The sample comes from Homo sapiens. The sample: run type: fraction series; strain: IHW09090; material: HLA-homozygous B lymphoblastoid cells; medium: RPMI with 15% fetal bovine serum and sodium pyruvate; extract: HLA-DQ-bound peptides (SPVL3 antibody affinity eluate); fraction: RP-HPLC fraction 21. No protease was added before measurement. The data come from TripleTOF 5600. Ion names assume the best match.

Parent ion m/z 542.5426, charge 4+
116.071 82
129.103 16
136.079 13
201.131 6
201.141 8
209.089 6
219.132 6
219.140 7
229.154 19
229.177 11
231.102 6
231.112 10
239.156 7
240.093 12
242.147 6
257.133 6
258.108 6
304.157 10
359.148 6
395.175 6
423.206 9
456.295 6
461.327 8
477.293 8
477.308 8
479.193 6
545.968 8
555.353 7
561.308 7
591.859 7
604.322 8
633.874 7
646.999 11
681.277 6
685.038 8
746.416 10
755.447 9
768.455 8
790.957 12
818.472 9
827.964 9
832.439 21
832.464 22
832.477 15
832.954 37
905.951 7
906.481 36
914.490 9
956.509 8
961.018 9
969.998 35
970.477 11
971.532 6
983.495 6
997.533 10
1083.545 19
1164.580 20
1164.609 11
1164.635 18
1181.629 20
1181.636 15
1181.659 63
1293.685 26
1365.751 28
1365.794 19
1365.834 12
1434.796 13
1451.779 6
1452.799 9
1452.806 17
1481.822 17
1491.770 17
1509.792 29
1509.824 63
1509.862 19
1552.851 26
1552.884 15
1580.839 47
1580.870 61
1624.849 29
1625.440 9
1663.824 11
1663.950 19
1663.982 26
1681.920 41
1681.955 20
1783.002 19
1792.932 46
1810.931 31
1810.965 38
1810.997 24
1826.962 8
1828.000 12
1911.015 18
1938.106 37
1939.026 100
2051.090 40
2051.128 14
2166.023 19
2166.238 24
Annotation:
| m/z | ion |
|---|---|
| 116.071 | y(1) |
| 229.154 | y(2) |
| 561.308 | b(15)^3 |
| 604.322 | b(16)^3 |
| 646.999 | b(17)^3 |
| 746.416 | b(13)-18^2 |
| 832.439 | b(15)-18^2 |
| 832.954 | b(15)-17^2 |
| 956.509 | y(17)^2 |
| 961.018 | b(17)-18^2 |
| 969.998 | b(17)^2 |
| 1083.545 | y(11)-18 |
| 1164.609 | b(9)-17 |
| 1181.636 | b(9) |
| 1365.751 | b(11) |
| 1434.796 | b(12)-18 |
| 1452.799 | b(12) |
| 1481.822 | a(13) |
| 1509.824 | b(13) |
| 1580.839 | b(14) |
| 1681.920 | b(15) |
| 1792.932 | b(16)-18 |
| 1810.931 | b(16) |
| 1911.015 | a(17) |
| 1939.026 | b(17) |
| 2051.090 | y(18)-17 |
Candidate: VRKSIYRYDLASGATEQLP - very high, 98%
Mods: none
Elemental formula: C96H155N27O30
Intensity explained: 41%
Bond coverage: 10 of 18
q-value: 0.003
Protein: Sortilin-related receptor (SORL1, Q92673)
Protein positions: 765-783
Species: Homo sapiens